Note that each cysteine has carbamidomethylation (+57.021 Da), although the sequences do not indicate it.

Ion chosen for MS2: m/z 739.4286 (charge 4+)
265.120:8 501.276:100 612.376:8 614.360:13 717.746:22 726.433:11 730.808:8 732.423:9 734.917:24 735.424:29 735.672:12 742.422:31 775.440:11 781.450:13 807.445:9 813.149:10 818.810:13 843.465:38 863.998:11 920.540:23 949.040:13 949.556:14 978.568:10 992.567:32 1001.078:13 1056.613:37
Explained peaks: {"y4": 501.276, "y5 +I": 614.360, "y6 +Q": 742.422, "y7 +T": 843.465, "b15++": 863.998, "b16++ +I": 920.540, "b18++ +GS": 992.567, "b19++ +K": 1056.613, "b22+++ +TQI": 818.810, "p-H2O++++": 734.917}
Potential peptides:
1) FVFDRPLPVSRLVSLIGSKTQIPTQR [90%]
Formula: C135H224N38O36
Explained intensity: 62%
Bond coverage: 7 of 25
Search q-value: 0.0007
From protein: Proteasome subunit alpha type-1 (Psma1, Q9R1P4)
Position in protein: 97-122
Species: Mus musculus
Measured neutral mass: 2953.685 Da

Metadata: This sample is of Mus musculus origin. Sample details: material: macrophages; treatment: lipopolysaccharide; extract: K-ε-GG ubiquitin remnant peptide enrichment. The protein sample was treated with trypsin for digestion. The peptide ions were fragmented by HCD; the mass spectrometer was Q Exactive.